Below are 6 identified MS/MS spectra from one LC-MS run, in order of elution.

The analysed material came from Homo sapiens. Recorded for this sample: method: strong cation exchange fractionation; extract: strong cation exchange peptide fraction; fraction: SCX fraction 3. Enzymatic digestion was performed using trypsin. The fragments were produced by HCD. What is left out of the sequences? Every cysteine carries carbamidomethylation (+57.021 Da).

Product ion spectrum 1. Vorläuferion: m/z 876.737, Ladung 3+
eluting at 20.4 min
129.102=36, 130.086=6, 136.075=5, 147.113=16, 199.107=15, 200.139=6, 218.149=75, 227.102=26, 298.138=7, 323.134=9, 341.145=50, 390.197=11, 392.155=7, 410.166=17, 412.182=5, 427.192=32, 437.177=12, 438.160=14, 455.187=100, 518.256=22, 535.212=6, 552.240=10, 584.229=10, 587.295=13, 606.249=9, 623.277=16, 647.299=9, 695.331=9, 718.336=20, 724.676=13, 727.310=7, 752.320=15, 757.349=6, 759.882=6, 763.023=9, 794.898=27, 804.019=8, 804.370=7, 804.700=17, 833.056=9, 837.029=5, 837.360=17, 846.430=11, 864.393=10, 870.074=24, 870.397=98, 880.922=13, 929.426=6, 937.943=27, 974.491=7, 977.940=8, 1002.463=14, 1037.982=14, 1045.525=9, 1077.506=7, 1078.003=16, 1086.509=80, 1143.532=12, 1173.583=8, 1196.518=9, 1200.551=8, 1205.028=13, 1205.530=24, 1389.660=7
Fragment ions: 1086.509: y22++, 218.149: y2, 129.102: y1-H2O, 937.943: y19++, 794.898: y16++, 518.256: y6, 718.336: y8, 147.113: y1, 1078.003: y22-NH3++, 1002.463: y20++, 1037.982: y21++, 880.922: y18++, 587.295: y12++, 1143.532: y23++, 390.197: y4, 846.430: y9, 584.229: internal PAENGD, 695.331: y14++, 1045.525: y11, 647.299: y7, 1200.551: y24++, 1173.583: y12, 974.491: y10, 1389.660: y14, 298.138: internal PAE, 1077.506: y22-H2O++, 130.086: y1-NH3, 200.139: y2-H2O, 929.426: y19-NH3++, 412.182: internal NPAE
Assignment: [Acetyl]-EGNNPAENGDAKTDQAQKAEGAGDAK
Probability: 90%
Protein match: Non-histone chromosomal protein HMG-17 (HMGN2, P05204)

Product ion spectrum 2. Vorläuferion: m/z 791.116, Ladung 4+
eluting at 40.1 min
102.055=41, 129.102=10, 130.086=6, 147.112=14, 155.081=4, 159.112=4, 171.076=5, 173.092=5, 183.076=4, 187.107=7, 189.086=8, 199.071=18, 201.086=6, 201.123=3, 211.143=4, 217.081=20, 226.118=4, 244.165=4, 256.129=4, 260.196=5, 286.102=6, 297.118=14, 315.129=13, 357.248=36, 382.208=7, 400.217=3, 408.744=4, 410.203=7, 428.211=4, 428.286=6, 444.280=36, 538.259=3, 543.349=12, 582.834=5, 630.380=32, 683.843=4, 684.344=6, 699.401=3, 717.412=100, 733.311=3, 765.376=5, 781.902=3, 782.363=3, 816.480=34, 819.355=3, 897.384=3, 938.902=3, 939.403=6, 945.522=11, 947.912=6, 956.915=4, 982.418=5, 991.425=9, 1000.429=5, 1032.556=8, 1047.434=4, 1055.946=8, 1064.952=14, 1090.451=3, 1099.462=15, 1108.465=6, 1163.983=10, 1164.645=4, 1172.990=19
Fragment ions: 717.412: y7, 102.055: a1, 444.280: y4, 357.248: y3, 816.480: y8, 630.380: y6, 217.081: internal SE, 1172.990: b21++, 199.071: internal SE-H2O, 1099.462: b20-H2O++, 297.118: b3-H2O, 1064.952: b19++, 147.112: y1, 315.129: b3, 543.349: y5, 945.522: y9, 129.102: y1-H2O, 1163.983: b21-H2O++, 991.425: b18-H2O++, 189.086: internal ST, 1055.946: b19-H2O++, 1032.556: y10, 187.107: internal VS, 410.203: b4-H2O, 1108.465: b20++, 130.086: y1-NH3, 947.912: b17-H2O++, 201.086: b2, 1000.429: b18++, 260.196: y2, 171.076: internal ST-H2O, 173.092: a2, 428.211: b4, 183.076: b2-H2O, 211.143: internal PL, 408.744: y8++, 956.915: b17++, 159.112: internal VS-CO, 699.401: y7-H2O, 819.355: b14++, 400.217: a4, 897.384: b16-H2O++, 538.259: b5-H2O
Assignment: EANLQQNEEKNHSDSSTSESEVSSVSPLK at M+1
Probability: 90%
Protein match: Serine/threonine-protein phosphatase 4 regulatory subunit 2 (PPP4R2, Q9NY27)

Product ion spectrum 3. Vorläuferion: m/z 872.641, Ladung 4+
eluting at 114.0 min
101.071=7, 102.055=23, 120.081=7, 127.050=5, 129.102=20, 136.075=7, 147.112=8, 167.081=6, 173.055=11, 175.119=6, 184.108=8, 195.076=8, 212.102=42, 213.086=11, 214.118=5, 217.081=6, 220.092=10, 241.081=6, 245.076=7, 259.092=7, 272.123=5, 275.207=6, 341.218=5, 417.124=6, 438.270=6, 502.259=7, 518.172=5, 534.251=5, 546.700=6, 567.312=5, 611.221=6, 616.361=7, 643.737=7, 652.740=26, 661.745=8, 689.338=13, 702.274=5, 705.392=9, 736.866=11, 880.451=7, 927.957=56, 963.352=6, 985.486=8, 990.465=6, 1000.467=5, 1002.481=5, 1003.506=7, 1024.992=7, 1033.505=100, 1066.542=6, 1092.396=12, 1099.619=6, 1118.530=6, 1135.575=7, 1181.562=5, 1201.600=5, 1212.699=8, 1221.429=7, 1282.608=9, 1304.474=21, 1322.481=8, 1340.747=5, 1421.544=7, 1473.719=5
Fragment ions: 1033.505: y17++, 927.957: y15++, 212.102: internal PN, 652.740: b12-H2O++, 102.055: imm E, 1304.474: b12-H2O, 129.102: y1-H2O, 689.338: y17+++, 1092.396: b10, 173.055: b2, 1282.608: y10, 661.745: b12++, 147.112: y1, 1322.481: b12, 184.108: internal PN-CO, 245.076: internal DE, 101.071: imm Q, 259.092: internal EE, 1221.429: b11, 136.075: imm Y, 1421.544: b13, 120.081: imm F, 1024.992: y17-NH3++, 417.124: b4, 217.081: internal DT, 1066.542: y8, 275.207: y2, 438.270: y3, 546.700: b10++, 241.081: internal EE-H2O, 990.465: y25+++, 611.221: b11++, 963.352: b9, 702.274: b13-H2O++, 518.172: b5, 1181.562: y9, 567.312: y4
Assignment: GDEDTKDDSEETVPNPFSQLTDQELEEYKK at M+1
Probability: 90%
Protein match: Beta-adducin (ADD2, P35612)

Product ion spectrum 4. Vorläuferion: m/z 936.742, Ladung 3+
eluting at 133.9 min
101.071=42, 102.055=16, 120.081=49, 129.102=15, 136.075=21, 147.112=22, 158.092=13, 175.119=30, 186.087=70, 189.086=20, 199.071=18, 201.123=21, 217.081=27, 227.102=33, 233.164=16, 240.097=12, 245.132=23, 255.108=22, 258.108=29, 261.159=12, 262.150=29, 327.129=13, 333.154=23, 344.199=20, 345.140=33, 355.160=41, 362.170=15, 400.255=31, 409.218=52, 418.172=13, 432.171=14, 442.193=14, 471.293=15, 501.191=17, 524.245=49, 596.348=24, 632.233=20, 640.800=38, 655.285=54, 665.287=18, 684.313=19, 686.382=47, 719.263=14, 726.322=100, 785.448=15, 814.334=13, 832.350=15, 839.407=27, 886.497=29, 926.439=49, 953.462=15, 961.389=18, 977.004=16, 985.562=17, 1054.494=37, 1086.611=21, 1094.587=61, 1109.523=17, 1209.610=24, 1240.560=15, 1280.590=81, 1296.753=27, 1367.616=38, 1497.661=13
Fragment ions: 726.322: y6, 1280.590: y11, 186.087: internal GQ, 655.285: y5, 409.218: y3, 120.081: imm F, 926.439: y8, 524.245: y4, 101.071: imm Q, 355.160: internal PEQ, 640.800: y11++, 1367.616: y12, 1054.494: y9, 345.140: b3, 227.102: internal PE, 175.119: y1, 262.150: y2, 258.108: internal EQ, 217.081: b2, 839.407: y7, 333.154: internal FGQ, 201.123: internal SI, 189.086: a2, 632.233: b6-H2O, 684.313: y12++, 199.071: b2-H2O, 961.389: b9-H2O, 501.191: b5-H2O, 102.055: imm E, 832.350: b8-H2O, 442.193: internal QESP, 432.171: b4, 719.263: b7-H2O, 158.092: y1-NH3, 327.129: b3-H2O, 240.097: internal EQ-H2O
Assignment: SEQSSMSIEFGQESPEQSLAMDFSR at M+1
Probability: 90%
Protein match: Microtubule-associated protein 1B (MAP1B, P46821)

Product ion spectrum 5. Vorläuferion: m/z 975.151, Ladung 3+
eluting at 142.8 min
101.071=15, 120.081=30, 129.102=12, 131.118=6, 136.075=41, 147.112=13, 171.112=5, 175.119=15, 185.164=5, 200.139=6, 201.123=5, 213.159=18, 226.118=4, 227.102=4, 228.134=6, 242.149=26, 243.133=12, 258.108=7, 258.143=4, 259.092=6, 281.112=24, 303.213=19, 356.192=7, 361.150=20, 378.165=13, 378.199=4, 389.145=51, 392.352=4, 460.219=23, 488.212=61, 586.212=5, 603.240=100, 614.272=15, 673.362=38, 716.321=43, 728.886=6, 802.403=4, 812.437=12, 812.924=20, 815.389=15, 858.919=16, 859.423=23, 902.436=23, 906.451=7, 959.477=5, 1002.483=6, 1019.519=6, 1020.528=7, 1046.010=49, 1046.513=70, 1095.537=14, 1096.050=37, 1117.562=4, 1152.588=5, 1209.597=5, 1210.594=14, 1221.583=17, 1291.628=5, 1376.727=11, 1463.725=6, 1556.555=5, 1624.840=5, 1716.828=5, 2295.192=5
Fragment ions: 603.240: b5-NH3, 1046.513: y20++ isotope, 488.212: b4-NH3, 389.145: b3-NH3, 1046.010: y20++, 716.321: b6-NH3, 136.075: imm Y, 673.362: y6, 902.436: y17++, 859.423: y16++ isotope, 303.213: y2, 213.159: internal LV, 858.919: y16++, 101.071: a1, 815.389: b7-NH3, 1095.537: y21++, 378.165: internal YVD, 147.112: y1, 129.102: y1-H2O, 243.133: internal LE, 200.139: internal QV-CO, 228.134: internal QV, 201.123: internal SL, 1209.597: y23++, 1716.828: y16, 185.164: internal LV-CO, 802.403: y7, 227.102: internal EP
Assignment: QNYVDLVSSLSPSLESSSQVEPGTDRK at M+1
Probability: 85%
Lower-ranked matches: anything else - 15%
Protein match: Enoyl-CoA delta isomerase 2 (ECI2, O75521)

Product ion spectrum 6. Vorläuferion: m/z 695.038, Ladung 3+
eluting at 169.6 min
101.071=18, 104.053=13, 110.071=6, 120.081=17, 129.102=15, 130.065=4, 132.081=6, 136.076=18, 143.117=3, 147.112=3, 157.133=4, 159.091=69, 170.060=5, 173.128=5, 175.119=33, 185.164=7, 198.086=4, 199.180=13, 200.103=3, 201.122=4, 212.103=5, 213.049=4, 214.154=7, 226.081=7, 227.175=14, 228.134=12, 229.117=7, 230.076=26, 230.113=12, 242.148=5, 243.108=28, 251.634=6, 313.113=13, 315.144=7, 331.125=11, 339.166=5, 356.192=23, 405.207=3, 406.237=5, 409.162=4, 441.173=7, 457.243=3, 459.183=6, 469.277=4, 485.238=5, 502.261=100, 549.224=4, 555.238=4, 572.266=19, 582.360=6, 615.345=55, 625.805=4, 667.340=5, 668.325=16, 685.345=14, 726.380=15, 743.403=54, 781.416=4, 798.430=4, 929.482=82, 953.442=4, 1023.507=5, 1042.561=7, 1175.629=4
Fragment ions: 502.261: y4, 929.482: y7, 159.091: imm W, 615.345: y5, 743.403: y6, 175.119: y1, 243.108: internal NQ, 230.076: b2, 356.192: internal INQ, 572.266: b5, 101.071: imm Q, 668.325: b6-NH3, 726.380: y6-NH3, 227.175: internal LL, 685.345: b6, 313.113: b3-H2O, 199.180: internal LL-CO, 228.134: internal IN, 230.113: internal TQ, 331.125: b3, 315.144: internal WQ, 214.154: internal QL-CO, 1042.561: y8, 441.173: b4-H2O, 459.183: b4, 251.634: y4++, 1023.507: b9-NH3, 667.340: b6-H2O, 242.148: internal QL, 212.103: internal TQ-H2O, 485.238: y4-NH3, 469.277: internal LINQ, 798.430: b7, 555.238: b5-NH3, 213.049: b2-NH3, 457.243: internal NTQL, 405.207: y3
Assignment: DNTQLLINQLWQLPTER at M+1
Probability: 90%
Protein match: Ribosome biogenesis regulatory protein homolog (RRS1, Q15050)